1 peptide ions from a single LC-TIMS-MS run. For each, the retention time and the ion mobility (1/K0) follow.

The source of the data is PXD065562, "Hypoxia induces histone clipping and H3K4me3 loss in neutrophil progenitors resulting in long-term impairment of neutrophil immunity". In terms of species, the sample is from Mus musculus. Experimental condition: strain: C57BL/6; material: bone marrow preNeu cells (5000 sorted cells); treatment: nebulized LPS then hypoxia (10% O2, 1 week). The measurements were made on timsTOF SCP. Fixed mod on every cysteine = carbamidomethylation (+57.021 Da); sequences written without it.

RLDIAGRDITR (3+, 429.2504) RT 17.5 min; 1/K0 = 0.778